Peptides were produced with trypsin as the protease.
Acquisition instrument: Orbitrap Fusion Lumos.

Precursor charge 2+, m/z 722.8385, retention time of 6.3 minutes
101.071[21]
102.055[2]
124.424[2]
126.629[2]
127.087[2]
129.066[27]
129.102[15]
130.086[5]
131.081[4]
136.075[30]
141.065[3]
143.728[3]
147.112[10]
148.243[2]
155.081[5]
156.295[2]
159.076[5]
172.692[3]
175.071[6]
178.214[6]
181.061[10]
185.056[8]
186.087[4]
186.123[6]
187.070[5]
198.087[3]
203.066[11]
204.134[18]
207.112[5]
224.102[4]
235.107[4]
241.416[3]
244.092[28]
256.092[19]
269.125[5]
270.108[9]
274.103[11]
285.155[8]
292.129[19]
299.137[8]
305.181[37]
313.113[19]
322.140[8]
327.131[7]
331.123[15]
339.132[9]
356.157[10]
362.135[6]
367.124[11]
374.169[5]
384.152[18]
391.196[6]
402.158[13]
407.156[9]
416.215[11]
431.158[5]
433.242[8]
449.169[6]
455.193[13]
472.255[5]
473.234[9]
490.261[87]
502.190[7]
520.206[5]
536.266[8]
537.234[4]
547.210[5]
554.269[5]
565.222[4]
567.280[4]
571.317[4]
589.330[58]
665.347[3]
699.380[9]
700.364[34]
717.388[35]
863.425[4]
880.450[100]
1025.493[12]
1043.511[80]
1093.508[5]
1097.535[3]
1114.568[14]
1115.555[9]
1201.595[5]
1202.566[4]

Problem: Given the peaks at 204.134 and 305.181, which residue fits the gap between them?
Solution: Measured gap 101.047 versus residue mass 101.048: a match to threonine (T).

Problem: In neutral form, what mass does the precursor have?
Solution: Applying (m/z − 1.00728) × 2 yields 1443.662 Da.

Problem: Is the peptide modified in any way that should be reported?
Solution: No.

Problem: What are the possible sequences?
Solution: GADSAYYQVGQTGK
Est. probability: 99%

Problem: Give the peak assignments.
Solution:
y8	880.45
y5	490.26
y9	1043.51
y6	589.33
y3	305.18
y7	717.39
y7-NH3	700.36
Imm-Y	136.08
b3	244.09
b2	129.07
a2	101.07
int ADS-H2O	256.09
int YQ	292.13
b4-H2O	313.11
y2	204.13
b5-H2O	384.15
b4	331.12
y1-H2O	129.10
b5	402.16
int YYQ	455.19
y9-H2O	1025.49
int DS	203.07
int ADS	274.10
y4-NH3	416.22
y1	147.11
y7-H2O	699.38
y5-NH3	473.23
y4	433.24
int SAY	322.14
int DS-H2O	185.06
int YY-CO	299.14
int QVG	285.16
int YY	327.13
y2-H2O	186.12
int YQV	391.20
int DS-CO	175.07
y11	1201.60
y1-NH3	130.09
a5	374.17
int SA	159.08
b6-H2O	547.21
y5-H2O	472.26
int AY-CO	207.11
int AD	187.07
int SA-CO	131.08
int AY	235.11
b6	565.22
int GQ	186.09
y6-H2O	571.32
y8-NH3	863.43
y10-NH3	1097.54
int SA-H2O	141.07

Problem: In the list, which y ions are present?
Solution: y1, y2, y3, y4, y5, y6, y7, y8, y9 and y11.

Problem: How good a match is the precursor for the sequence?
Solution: The error is -0.4 ppm relative to the theoretical m/z of 722.8388.